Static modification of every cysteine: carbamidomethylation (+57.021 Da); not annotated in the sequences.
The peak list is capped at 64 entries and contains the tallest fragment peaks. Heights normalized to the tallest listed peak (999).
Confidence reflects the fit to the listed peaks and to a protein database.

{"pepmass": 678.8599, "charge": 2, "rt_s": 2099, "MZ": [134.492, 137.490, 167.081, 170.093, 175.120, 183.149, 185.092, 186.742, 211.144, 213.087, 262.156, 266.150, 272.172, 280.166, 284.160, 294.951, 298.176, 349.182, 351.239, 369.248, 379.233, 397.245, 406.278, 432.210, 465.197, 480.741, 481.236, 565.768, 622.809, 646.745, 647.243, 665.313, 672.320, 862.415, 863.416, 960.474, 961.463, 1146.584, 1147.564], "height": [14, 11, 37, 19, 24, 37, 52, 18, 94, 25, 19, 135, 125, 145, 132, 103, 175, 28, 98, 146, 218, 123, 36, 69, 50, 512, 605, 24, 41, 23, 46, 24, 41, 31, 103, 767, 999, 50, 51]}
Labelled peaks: y1+ (175.120); y3+ (349.182); y6+ (665.313); y8+ (863.416); y8++ (432.210); y9+ (960.474); y9++ (480.741); y11+ (1146.584); b2+ (211.144); b3+ (298.176); b4+ (397.245); b3-H2O+ (280.166); b4-H2O+ (379.233); a2+ (183.149); a4+ (369.248); internal PS-H2O (167.081); internal PS (185.092); internal PSV-H2O (266.150); internal PSV (284.160)
Peptide: LPSVPPTTTNSSR
P(correct): 99%
Other possibilities: none
Mods: none
Chemical formula: C57H97N17O21
Calculated monoisotopic mass: 1355.7045 Da
Error: +0.6 ppm
Cleavages seen: 7 of 12
Organism: Homo sapiens
Precursor neutral mass: 1355.705 Da
Order not shown by the fragments: L1-P2, P6-T7, T8-N10

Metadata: Material from Homo sapiens was analysed. Fragmentation used: HCD.